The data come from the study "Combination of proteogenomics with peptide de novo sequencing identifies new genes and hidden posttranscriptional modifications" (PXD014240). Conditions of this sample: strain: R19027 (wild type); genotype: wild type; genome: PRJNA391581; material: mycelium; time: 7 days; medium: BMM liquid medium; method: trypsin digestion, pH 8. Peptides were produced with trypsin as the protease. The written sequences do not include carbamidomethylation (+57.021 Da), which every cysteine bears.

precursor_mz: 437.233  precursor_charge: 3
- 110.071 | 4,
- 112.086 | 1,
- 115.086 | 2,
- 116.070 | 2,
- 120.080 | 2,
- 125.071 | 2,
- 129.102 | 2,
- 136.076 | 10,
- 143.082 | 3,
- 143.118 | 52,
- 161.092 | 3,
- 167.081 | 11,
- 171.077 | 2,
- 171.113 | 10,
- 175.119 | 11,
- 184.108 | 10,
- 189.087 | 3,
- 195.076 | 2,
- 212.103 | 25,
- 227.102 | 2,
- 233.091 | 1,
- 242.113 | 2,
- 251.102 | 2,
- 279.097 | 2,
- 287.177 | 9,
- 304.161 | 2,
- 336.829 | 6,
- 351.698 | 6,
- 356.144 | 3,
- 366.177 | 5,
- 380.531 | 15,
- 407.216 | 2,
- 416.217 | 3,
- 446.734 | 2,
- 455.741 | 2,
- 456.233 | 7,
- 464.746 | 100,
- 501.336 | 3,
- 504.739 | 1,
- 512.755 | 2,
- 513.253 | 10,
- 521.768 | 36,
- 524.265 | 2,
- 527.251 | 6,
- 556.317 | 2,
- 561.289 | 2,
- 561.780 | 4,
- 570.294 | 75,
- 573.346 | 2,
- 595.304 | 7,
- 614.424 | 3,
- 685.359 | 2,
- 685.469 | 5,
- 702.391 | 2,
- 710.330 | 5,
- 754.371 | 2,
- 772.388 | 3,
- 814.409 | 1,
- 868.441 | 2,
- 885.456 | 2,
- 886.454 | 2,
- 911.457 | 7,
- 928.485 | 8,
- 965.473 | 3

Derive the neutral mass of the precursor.
Neutral mass = 3 × (m/z − 1.00728) = 1308.677 Da.

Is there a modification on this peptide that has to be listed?
No, there is none to report.

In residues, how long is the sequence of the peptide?
Length: 11 residues.

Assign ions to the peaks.
y1 +R = 175.119, y2 +E = 304.161, y4 +LR = 573.346, y4(2+) = 287.177, y5 +E = 702.391, y5(2+) = 351.698, y6(2+) +E = 416.217, y7 +P = 928.485, y7(2+) = 464.746, y8(2+) +N = 521.768, y9(2+) +P = 570.294, y9(3+) = 380.531, b2 +GL = 171.113, y4-NH3 = 556.317, y5-NH3 = 685.359, y6-NH3 = 814.409, y6-H2O(2+) = 407.216, y7-NH3 = 911.457, y7-H2O(2+) = 455.741, y7-NH3(2+) = 456.233, y8-NH3(2+) = 513.253, y9-H2O(2+) = 561.289, y9-NH3(2+) = 561.780, a2 = 143.118, internal-PN-CO = 184.108, internal-PN = 212.103, internal-PE = 227.102, internal-PEE = 356.144, internal-PEELRE = 754.371, Imm-R-NH3 = 112.086

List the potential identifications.
1) GLPNPEELRER, 0.99